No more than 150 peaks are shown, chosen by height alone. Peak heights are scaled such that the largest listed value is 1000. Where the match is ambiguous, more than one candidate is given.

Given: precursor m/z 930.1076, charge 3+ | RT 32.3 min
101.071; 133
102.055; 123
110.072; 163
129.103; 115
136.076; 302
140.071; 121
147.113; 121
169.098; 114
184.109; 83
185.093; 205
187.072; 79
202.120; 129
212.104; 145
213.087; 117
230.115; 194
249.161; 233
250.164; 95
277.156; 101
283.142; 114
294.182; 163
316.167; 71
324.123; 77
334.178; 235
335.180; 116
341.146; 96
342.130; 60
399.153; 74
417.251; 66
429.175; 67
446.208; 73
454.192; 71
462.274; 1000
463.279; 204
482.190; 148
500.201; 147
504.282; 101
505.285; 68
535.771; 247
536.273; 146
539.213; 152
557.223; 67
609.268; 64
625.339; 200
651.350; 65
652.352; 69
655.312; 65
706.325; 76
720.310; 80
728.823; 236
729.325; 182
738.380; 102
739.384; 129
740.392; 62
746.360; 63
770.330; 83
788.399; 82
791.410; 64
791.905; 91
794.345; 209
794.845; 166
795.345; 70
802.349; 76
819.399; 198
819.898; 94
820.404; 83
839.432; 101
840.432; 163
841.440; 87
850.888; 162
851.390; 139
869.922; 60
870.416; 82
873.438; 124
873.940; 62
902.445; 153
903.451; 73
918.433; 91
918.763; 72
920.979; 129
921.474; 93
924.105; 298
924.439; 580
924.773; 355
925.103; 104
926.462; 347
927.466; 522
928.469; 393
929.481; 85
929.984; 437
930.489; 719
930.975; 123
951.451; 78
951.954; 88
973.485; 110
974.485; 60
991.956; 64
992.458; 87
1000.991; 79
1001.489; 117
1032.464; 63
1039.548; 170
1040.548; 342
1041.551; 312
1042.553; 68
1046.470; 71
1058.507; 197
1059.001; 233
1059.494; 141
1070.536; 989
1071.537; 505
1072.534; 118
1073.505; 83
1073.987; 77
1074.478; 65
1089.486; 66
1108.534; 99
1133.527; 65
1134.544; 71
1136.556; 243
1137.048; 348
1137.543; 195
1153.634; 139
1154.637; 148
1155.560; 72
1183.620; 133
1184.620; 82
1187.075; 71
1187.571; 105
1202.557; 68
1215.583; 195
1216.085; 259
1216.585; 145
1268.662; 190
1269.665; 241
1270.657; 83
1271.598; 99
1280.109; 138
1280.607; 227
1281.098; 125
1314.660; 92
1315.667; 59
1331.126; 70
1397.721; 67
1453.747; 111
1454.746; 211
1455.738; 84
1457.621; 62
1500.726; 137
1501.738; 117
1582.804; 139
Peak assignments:
- 147.113: y1 +K
- 294.182: y2 +F
- 462.274: y4 +PA
- 625.339: y5 +Y
- 788.399: y6 +Y
- 902.445: y7 +N
- 973.485: y8 +A
- 1070.536: y9 +P
- 535.771: y9^2
- 1183.620: y10 +L
- 1314.660: y11 +M
- 1500.726: y13 +GE
- 819.399: y14^2 +H
- 869.922: y15^2 +T
- 951.451: y16^2 +Y
- 1000.991: y17^2 +V
- 1058.507: y18^2 +D
- 1136.556: y20^2 +GV
- 1187.075: y21^2 +T
- 1215.583: y22^2 +G
- 1280.109: y23^2 +E
- 230.115: b2 +QT
- 129.103: y1-H2O
- 277.156: y2-NH3
- 1271.598: y23-NH3^2
- 212.104: b2-H2O
- 213.087: b2-NH3
- 341.146: b3-H2O
- 342.130: b3-NH3
- 399.153: b4-NH3
- 500.201: b5-NH3
- 557.223: b6-NH3
- 655.312: b7-H2O
- 770.330: b8-H2O
- 1032.464: b10-H2O
- 1133.527: b11-H2O
- 1457.621: b14-NH3
- 728.823: b14-H2O^2
- 794.345: b15-H2O^2
- 850.888: b16-H2O^2
- 991.956: b19-H2O^2
- 992.458: b19-NH3^2
- 1073.987: b20-NH3^2
- 101.071: a1
- 202.120: a2
- 924.105: prec-H2O^3
- 924.439: prec-NH3^3
- 169.098: PA internal
- 187.072: EG internal
- 283.142: PAN internal
- 316.167: PAF internal
- 446.208: PANY internal
- 609.268: PANYY internal
- 706.325: PANYYP internal
- 102.055: imm(E)
- 110.072: imm(H)
- 136.076: imm(Y)
- 463.279: y4 iso1
- 536.273: y9^2 iso1
- 729.325: b14-H2O^2 iso1
- 794.845: b15-H2O^2 iso1
- 795.345: b15-H2O^2 iso2
- 819.898: y14^2 iso1
- 820.404: y14^2 iso2
- 851.390: b16-H2O^2 iso1
- 870.416: y15^2 iso1
- 903.451: y7 iso1
- 924.773: prec-NH3^3 iso1
- 925.103: prec-NH3^3 iso2
- 951.954: y16^2 iso1
- 974.485: y8 iso1
- 1001.489: y17^2 iso1
- 1059.001: y18^2 iso1
- 1059.494: y18^2 iso2
- 1071.537: y9 iso1
- 1072.534: y9 iso2
- 1137.048: y20^2 iso1
- 1137.543: y20^2 iso2
- 1184.620: y10 iso1
- 1187.571: y21^2 iso1
- 1216.085: y22^2 iso1
- 1216.585: y22^2 iso2
- 1280.607: y23^2 iso1
- 1281.098: y23^2 iso2
- 1315.667: y11 iso1
- 1501.738: y13 iso1
Suggested sequence: QTEGTGVDVYTHGEMLPANYYPAFK
Estimated confidence: 99%
Chemical formula: C126H182N30O40S | Monoisotopic mass: 2787.2850 Da | Error: +5.7 ppm | Explained intensity: 60% | Backbone bonds with an ion: 20 of 24 | Protein match: Hydroxylamine reductase (hcp, P31101) | Order not fixed by the main ion series: Q1-T2, G6-V7, G13-E14, P22-A23
Probable co-eluting peptide: LYGAGQDLLSTSFSGNVK/2 at m/z 928.98, with b3 334.178, y4 417.251, y5 504.282, y6 651.350, y7 738.380, y8 839.432, y9 926.462, y10 1039.548

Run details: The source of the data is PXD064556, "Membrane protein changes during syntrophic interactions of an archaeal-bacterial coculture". Organisms in this study: Nitratidesulfovibrio vulgaris str. Hildenborough and Methanococcus maripaludis S2. Sample details: material: whole cells; medium: CCMA medium, anaerobic, 37 °C; time: stationary phase. The enzyme used for digestion was trypsin. The peptide ions were fragmented by HCD; the mass spectrometer was Orbitrap Exploris 480.